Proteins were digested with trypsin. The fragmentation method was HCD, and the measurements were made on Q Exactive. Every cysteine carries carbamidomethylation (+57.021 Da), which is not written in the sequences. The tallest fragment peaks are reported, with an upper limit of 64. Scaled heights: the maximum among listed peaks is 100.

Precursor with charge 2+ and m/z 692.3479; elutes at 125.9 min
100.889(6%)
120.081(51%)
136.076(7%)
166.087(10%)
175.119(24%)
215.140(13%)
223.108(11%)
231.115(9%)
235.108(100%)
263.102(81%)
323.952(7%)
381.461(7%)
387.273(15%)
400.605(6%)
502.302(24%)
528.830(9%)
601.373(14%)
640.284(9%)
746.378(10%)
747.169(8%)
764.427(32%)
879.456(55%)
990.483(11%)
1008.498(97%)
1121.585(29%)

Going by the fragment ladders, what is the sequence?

For precursor m/z 692.3479 and charge 2+: neutral mass 1382.681 Da.

y series from the C-terminal end, starting value H2O + H+ (19.018):
y1 175.119: +156.101 = R
y3 387.273: +212.154 = possibly L/I + V
y4 502.302: +115.029 = D
y5 601.373: +99.071 = V
y6 764.427: +163.054 = Y
y7 879.456: +115.029 = D
y8 1008.498: +129.042 = E
y9 1121.585: +113.087 = L/I
Subtract the last y ion from the whole peptide (MH+): 262.10 = possibly D + F

Together the steps give <gap 262.10>LEDYVD<gap 212.154>R, with each open stretch written as its mass. Leu and Ile weigh the same, so both are written L.

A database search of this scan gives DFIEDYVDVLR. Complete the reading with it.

262.10: DF, 262.095 by calculation
212.154: VL, 212.152 by calculation
The whole peptide comes to 1382.672 Da, against 1382.681 measured.

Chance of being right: 0.99
Assigned peaks:
120.08 imm. F
136.08 imm. Y
175.12 y1
235.11 a2
263.10 b2
387.27 y3
502.30 y4
601.37 y5
764.43 y6
879.46 y7
990.48 y8-H2O
1008.50 y8
1121.59 y9